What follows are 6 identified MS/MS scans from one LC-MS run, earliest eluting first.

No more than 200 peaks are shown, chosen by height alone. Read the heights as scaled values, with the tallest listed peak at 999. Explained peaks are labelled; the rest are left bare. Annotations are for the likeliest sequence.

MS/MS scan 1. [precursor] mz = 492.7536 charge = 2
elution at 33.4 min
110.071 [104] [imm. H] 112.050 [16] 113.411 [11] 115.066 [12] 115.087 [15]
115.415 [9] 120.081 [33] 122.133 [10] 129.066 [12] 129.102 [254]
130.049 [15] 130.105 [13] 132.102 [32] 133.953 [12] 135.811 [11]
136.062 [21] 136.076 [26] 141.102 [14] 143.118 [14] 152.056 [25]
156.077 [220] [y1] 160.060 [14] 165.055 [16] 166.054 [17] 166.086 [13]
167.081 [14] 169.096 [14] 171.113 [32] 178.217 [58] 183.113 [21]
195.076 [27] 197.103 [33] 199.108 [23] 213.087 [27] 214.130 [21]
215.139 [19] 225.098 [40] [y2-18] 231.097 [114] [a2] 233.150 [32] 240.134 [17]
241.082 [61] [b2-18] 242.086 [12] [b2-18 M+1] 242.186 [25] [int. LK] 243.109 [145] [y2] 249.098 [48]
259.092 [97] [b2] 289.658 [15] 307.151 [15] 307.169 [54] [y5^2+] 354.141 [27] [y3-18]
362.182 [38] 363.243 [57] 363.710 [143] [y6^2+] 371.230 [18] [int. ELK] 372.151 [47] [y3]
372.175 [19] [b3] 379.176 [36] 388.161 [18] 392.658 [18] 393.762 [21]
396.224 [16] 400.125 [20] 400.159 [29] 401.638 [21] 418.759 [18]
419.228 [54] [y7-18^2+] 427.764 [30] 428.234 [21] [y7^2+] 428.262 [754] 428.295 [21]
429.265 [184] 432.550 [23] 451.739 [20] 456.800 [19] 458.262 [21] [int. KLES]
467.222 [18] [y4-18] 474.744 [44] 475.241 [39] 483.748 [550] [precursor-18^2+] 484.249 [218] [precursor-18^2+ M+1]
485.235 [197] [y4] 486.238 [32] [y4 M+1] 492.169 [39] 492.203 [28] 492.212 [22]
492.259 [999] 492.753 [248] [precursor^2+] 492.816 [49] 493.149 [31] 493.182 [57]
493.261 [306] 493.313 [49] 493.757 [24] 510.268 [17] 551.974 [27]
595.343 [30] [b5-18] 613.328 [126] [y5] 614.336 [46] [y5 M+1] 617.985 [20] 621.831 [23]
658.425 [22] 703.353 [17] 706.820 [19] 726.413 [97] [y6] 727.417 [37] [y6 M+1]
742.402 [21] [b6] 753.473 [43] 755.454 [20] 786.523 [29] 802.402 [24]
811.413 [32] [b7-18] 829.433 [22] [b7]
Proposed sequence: EELKLESH
Confidence in the match: high
Modifications: none; Error: +0.3 ppm

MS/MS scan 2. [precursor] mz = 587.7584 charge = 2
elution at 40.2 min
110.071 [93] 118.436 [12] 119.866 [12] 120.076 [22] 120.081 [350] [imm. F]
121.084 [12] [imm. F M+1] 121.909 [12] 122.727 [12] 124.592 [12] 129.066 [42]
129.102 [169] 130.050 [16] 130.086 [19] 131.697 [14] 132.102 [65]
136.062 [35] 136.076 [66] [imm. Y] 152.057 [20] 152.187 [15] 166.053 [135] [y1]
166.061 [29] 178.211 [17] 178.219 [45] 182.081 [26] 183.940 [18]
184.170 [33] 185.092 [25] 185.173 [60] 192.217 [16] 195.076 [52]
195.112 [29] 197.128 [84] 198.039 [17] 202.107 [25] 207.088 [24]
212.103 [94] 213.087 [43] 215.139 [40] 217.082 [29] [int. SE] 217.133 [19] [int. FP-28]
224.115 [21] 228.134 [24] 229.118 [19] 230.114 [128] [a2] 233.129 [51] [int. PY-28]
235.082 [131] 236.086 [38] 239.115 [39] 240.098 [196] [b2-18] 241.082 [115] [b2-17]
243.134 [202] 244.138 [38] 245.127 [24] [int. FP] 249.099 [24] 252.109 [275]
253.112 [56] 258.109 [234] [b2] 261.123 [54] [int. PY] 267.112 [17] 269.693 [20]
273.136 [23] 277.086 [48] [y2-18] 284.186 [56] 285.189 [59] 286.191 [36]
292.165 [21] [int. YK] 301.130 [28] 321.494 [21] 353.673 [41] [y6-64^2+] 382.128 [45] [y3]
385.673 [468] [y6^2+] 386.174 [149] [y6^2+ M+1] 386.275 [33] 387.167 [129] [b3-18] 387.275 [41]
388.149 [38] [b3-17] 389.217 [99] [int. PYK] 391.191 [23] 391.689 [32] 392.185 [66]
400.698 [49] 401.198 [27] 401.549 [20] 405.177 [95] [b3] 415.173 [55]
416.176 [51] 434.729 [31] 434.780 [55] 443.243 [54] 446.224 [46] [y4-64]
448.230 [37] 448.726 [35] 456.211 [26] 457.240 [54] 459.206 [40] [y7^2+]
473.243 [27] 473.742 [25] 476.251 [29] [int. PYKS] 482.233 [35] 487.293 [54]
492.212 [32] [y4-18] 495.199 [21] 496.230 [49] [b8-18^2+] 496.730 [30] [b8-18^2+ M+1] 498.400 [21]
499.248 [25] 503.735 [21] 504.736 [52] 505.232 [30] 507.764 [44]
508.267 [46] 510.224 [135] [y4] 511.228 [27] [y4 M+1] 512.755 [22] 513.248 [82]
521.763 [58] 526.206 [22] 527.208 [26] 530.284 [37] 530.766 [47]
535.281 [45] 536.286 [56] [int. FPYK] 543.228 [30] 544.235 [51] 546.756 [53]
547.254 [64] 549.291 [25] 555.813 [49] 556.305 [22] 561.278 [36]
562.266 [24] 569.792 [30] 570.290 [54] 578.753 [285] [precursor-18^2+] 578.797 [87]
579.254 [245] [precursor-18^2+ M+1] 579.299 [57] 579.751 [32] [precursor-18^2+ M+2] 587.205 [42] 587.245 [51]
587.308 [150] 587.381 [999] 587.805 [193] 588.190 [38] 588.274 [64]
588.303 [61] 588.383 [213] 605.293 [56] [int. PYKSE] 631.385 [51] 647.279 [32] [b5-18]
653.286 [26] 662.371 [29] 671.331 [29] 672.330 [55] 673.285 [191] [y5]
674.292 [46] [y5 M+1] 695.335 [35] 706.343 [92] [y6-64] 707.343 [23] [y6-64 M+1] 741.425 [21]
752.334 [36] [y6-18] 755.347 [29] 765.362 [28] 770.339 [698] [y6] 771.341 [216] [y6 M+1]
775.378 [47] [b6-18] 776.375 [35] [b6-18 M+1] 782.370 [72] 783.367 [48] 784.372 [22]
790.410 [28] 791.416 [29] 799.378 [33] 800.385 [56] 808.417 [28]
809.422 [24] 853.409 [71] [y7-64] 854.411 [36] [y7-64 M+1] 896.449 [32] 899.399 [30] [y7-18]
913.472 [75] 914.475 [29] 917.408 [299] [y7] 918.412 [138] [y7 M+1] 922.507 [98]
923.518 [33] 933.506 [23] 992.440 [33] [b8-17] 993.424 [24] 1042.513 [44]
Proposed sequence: QEFPYKSEM(+15.99)
Confidence in the match: high
Modifications: oxidation on M9; Error: +0.9 ppm

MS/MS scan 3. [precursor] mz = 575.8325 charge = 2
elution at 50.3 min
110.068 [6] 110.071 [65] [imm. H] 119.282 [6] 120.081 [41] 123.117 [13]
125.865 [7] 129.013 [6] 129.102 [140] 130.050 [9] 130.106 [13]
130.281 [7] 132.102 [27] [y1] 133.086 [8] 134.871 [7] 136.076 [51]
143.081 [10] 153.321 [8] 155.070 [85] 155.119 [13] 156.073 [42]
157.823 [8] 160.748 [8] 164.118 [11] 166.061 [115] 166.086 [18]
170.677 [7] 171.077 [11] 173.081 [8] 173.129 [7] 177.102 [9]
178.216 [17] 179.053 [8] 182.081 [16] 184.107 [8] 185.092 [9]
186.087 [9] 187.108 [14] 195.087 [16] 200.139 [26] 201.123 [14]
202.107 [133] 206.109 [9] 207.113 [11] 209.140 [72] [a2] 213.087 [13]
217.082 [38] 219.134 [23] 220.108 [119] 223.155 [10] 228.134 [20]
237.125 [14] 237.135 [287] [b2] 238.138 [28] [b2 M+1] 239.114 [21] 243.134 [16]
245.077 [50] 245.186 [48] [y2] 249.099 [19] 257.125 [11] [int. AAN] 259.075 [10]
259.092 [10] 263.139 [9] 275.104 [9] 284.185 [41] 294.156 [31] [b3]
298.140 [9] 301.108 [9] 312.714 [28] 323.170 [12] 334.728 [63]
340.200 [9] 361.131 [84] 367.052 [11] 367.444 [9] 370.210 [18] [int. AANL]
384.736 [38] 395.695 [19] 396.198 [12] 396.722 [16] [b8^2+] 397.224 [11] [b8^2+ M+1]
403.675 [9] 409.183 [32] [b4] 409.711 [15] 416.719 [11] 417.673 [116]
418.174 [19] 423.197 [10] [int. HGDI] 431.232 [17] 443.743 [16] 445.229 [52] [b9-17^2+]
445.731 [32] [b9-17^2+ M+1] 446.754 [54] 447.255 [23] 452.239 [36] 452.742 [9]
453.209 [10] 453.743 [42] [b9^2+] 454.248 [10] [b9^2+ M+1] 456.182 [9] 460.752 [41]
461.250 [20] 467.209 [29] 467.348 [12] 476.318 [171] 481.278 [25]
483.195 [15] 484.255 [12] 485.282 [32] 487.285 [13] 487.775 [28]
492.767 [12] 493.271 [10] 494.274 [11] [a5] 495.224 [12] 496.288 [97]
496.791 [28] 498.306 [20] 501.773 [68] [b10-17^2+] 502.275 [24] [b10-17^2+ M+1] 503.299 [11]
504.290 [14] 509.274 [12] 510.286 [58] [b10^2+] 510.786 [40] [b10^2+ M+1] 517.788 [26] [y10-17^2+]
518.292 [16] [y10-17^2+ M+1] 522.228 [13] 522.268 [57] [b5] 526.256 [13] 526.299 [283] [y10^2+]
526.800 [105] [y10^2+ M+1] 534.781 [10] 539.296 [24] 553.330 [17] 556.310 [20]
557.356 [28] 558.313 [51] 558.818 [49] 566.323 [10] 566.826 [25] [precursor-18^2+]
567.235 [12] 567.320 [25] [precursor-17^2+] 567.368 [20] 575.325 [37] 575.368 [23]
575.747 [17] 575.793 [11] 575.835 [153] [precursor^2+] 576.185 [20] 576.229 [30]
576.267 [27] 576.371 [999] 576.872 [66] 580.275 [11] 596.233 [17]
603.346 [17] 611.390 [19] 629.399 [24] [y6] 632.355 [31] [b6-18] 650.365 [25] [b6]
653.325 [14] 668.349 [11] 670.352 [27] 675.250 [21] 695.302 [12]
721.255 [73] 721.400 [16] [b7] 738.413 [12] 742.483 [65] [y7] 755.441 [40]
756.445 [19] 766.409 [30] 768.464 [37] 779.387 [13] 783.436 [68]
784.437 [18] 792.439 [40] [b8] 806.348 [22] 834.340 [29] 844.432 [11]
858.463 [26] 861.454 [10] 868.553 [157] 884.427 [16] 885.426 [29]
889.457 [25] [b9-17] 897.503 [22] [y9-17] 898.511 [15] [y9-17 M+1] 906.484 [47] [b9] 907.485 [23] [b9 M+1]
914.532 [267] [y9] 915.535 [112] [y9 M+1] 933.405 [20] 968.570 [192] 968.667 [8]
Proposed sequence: VHGDIKAANLL
Confidence in the match: high
Modifications: none; Error: -0.1 ppm

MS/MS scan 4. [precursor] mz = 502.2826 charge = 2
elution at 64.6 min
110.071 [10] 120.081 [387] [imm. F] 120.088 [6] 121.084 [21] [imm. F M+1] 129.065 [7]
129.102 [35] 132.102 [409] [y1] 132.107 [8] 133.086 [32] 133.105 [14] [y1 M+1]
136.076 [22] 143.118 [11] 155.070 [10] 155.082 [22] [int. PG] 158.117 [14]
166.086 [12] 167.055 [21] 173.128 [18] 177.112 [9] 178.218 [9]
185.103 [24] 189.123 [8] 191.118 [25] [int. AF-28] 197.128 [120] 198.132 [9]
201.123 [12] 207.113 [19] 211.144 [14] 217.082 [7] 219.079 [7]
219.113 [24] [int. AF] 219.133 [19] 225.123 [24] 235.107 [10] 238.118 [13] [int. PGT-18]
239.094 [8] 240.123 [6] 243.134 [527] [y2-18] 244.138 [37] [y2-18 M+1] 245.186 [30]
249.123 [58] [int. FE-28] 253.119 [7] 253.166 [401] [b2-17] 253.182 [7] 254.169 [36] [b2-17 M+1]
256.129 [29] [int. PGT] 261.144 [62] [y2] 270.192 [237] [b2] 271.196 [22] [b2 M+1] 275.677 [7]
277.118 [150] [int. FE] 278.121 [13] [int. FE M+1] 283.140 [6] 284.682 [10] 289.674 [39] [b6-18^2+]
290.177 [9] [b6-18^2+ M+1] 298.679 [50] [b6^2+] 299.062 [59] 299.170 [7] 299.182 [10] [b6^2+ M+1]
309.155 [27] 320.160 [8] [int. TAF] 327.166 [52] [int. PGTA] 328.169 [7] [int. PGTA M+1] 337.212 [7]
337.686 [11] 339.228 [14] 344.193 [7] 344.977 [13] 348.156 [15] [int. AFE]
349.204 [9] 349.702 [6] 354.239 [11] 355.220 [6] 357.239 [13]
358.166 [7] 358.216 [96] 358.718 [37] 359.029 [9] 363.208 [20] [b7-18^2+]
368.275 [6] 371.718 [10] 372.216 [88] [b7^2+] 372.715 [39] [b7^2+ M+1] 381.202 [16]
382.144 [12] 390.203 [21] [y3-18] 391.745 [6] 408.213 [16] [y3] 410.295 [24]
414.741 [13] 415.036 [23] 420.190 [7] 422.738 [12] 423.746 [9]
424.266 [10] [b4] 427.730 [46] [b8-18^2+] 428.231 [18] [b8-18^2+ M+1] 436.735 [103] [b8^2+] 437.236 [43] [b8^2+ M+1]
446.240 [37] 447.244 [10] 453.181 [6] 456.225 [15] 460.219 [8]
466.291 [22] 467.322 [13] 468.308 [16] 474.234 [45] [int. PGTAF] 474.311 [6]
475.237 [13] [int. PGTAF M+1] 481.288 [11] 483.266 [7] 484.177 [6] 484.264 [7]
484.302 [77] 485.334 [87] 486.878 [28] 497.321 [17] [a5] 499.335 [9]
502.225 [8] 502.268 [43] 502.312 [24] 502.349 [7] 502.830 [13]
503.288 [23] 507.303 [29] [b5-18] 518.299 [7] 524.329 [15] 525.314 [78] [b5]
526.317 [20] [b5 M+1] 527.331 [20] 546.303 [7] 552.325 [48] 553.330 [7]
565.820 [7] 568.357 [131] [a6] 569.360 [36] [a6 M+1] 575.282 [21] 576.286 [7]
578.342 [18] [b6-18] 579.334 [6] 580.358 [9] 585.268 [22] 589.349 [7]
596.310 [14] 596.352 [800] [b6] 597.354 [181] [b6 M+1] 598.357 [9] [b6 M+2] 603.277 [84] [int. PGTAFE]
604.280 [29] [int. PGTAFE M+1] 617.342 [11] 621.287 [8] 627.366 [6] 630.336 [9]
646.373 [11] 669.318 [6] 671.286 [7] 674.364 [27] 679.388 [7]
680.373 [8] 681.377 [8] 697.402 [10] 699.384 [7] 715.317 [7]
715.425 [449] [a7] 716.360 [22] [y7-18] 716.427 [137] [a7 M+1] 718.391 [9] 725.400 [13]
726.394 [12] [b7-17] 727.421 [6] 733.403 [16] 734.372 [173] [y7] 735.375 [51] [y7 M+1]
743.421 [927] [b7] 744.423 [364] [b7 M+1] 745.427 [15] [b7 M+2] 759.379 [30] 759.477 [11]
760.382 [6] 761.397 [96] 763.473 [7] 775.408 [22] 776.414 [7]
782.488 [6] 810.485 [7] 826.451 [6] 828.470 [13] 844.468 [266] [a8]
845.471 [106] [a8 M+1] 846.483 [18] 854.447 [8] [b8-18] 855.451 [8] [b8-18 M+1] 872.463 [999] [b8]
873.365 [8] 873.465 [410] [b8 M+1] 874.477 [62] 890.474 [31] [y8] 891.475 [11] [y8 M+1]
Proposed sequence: IRPGTAFEL
Confidence in the match: high
Modifications: none; Error: +0.8 ppm

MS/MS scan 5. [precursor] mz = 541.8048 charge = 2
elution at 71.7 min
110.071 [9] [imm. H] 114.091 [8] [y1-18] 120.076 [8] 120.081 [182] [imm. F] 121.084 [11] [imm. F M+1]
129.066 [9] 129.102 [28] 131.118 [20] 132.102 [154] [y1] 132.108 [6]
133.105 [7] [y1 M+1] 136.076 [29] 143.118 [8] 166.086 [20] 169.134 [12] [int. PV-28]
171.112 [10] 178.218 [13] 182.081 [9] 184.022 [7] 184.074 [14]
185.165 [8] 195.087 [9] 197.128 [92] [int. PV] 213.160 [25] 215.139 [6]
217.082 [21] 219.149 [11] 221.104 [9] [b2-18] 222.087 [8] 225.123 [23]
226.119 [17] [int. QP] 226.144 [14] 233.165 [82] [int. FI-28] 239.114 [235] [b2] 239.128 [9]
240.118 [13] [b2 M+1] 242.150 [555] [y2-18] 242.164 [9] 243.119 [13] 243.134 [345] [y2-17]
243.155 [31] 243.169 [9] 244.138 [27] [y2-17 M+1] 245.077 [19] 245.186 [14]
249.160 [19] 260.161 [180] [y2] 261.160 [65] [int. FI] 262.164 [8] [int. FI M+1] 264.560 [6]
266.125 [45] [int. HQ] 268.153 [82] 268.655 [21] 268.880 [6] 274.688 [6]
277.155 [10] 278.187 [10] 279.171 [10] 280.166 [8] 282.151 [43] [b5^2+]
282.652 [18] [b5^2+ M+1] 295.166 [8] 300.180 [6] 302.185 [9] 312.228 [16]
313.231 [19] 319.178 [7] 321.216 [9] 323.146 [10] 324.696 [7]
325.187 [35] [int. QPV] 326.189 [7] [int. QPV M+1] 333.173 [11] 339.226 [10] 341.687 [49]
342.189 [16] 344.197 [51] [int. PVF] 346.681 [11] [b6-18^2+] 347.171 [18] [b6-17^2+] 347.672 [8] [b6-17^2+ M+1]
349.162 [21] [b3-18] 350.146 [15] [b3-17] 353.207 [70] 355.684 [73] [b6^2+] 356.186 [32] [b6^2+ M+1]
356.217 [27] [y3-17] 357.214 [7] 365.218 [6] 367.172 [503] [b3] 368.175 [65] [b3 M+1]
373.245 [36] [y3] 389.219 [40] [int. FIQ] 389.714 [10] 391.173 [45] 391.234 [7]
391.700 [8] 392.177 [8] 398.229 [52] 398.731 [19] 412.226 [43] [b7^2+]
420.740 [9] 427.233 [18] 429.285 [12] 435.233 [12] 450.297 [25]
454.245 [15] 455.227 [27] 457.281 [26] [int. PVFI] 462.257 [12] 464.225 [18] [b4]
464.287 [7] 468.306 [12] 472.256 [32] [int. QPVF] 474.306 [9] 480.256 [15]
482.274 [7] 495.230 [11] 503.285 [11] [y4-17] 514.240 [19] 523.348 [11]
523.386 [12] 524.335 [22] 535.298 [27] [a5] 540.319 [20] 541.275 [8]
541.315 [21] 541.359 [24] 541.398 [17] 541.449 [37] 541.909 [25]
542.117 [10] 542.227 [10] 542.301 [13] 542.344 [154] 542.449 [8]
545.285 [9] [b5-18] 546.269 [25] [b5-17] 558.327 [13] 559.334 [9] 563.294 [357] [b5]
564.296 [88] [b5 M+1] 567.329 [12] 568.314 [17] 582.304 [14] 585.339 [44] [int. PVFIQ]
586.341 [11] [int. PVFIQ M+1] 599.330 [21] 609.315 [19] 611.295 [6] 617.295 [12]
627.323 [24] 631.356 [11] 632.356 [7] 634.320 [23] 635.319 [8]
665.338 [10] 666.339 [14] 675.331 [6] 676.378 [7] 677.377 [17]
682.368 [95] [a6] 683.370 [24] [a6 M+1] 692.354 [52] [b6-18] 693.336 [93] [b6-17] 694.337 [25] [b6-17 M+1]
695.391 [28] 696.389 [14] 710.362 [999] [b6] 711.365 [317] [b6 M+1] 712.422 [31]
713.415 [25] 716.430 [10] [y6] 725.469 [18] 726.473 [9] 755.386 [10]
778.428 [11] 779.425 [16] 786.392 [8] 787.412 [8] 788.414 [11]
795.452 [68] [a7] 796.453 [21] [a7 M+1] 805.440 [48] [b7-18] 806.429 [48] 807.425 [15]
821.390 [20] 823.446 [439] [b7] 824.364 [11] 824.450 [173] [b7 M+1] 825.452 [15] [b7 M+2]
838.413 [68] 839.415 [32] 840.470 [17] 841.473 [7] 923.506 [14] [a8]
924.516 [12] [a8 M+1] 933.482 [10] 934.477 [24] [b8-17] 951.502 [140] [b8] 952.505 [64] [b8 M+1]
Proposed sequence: THQPVFIQL
Confidence in the match: high
Modifications: none; Error: +2.8 ppm

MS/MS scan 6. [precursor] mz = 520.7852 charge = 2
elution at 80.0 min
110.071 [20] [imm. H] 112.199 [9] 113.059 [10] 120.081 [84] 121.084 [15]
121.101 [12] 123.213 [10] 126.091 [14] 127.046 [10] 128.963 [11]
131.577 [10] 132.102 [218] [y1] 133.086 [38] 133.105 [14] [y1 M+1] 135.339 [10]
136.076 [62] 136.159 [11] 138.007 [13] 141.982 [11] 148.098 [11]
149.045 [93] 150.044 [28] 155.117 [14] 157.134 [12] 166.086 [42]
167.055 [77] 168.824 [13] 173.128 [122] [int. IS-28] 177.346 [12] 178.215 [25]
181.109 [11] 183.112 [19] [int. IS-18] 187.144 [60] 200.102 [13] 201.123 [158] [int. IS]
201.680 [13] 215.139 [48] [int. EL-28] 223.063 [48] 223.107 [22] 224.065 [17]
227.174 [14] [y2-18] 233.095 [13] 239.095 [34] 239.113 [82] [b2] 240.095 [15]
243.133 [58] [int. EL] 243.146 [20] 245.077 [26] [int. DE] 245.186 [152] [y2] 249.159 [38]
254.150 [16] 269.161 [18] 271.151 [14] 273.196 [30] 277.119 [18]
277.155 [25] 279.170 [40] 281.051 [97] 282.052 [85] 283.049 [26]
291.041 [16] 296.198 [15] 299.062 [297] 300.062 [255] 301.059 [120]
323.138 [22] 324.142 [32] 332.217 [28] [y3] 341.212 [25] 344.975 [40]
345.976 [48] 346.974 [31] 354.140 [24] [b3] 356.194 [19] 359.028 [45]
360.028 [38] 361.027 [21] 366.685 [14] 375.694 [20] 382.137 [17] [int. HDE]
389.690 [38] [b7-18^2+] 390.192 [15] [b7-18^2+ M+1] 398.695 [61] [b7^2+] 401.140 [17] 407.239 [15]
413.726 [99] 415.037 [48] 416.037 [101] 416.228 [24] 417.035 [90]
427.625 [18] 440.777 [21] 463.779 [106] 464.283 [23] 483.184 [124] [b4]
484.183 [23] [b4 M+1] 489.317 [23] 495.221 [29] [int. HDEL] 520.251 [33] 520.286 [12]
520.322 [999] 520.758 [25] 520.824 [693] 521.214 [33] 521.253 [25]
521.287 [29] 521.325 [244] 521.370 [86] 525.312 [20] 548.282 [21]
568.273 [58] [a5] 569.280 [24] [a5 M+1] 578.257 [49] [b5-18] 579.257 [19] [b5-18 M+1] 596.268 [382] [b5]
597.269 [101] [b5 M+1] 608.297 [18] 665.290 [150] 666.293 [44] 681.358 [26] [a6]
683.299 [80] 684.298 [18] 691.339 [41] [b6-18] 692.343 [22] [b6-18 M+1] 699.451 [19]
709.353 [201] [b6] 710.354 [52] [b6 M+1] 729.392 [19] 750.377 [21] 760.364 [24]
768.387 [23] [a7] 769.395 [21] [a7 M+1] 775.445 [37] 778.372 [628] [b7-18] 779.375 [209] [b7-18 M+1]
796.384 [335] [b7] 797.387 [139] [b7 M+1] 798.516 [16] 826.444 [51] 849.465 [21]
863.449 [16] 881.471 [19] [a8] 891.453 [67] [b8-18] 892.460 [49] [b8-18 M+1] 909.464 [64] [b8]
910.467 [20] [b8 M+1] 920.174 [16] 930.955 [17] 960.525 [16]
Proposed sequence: THDELISLL
Confidence in the match: high
Modifications: none; Error: +0.8 ppm

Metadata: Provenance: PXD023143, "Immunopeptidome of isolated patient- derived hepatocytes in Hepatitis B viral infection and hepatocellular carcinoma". The specimen is from Homo sapiens. Recorded for this sample: extract: HLA-I bound peptides (immunoprecipitation). These peptides were analyzed without prior protease digestion. Instrument: Orbitrap Fusion Lumos; fragmentation: HCD.